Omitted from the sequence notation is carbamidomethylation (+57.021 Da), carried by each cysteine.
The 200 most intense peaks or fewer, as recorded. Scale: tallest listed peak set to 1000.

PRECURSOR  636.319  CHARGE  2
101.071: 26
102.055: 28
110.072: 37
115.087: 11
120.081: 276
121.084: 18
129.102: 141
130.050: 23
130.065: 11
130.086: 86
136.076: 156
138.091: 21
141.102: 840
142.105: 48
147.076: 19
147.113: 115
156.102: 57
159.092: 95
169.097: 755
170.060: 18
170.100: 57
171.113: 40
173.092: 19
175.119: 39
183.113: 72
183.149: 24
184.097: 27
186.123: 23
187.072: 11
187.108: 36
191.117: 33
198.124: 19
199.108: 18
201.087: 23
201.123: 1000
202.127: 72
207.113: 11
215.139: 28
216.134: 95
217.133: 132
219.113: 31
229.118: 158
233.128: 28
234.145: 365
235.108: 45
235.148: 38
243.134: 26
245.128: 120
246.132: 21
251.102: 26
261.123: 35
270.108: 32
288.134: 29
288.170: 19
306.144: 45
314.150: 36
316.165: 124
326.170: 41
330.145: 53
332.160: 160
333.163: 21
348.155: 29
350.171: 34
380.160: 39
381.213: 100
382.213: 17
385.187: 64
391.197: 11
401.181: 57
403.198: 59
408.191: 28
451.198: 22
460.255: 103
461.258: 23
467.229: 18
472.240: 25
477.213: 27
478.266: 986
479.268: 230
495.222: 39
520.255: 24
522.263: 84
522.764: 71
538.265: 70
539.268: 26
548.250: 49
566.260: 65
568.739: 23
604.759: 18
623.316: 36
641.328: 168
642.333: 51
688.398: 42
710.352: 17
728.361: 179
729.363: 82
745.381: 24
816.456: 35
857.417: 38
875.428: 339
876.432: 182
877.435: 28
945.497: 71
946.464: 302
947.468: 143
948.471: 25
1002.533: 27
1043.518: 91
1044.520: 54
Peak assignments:
201.12 a(2)
478.27 y(4)
141.10 int(PA-CO)
169.10 int(PA)
234.15 y(2)
875.43 y(7)
946.46 y(8)
120.08 immonium F
479.27 y(4) M+1
876.43 y(7) M+1
728.36 y(6)
641.33 y(5)
332.16 int(PFS)
229.12 b(2)
136.08 immonium Y
947.47 y(8) M+1
129.10 y(1)-H2O
217.13 int(PF-CO)
316.17 int(PAF)
245.13 int(PF)
147.11 y(1)
460.26 y(4)-H2O
381.21 y(3)
216.13 y(2)-H2O
1043.52 y(9)
130.09 y(1)-NH3
522.26 y(9)++
729.36 y(6) M+1
202.13 a(2) M+1
522.76 y(9)++ M+1
566.26 int(PAFSY)
403.20 int(PAFS)
170.10 int(PA) M+1
1044.52 y(9) M+1
330.15 int(SYP-H2O)
642.33 y(5) M+1
142.11 int(PA-CO) M+1
235.11 int(FS)
306.14 int(AFS)
326.17 b(3)
495.22 int(FSYP)
857.42 y(7)-H2O
235.15 y(2) M+1
314.15 int(PFS-H2O)
623.32 y(5)-H2O
261.12 int(YP)
191.12 int(AF-CO)
219.11 int(AF)
288.13 int(AFS-H2O)
348.16 int(SYP)
408.19 int(YPF)
877.44 y(7) M+2
233.13 int(YP-CO)
251.10 int(SY)
948.47 y(8) M+2
461.26 y(4)-H2O M+1
333.16 int(PFS) M+1
246.13 int(PF) M+1
121.08 immonium F M+1
710.35 y(6)-H2O
382.21 y(3) M+1
207.11 int(FS-CO)
ID: DLPAFSYPFSK - near certain, 99%
Modifications: none | Chemical formula: C62H86N12O17 | Theoretical neutral mass: 1270.6234 Da | Share of listed intensity explained: 85% | Bonds covered: 9 of 10 | From protein: Oxalate decarboxylase (Synpcc7942_2388, Q31KK1) | Taxon: Synechococcus elongatus | Precursor neutral mass: 1270.623 Da

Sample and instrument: In terms of species, the sample is from Synechococcus elongatus PCC 7942 = FACHB-805. Sample details: strain: PCC 7942; material: isolated thylakoid membranes; genotype: wild type; medium: BG11; treatment: growth light (40 µmol photons m-2 s-1); time: 14 days. The digestion used trypsin. Mass spectrometer used: Q Exactive.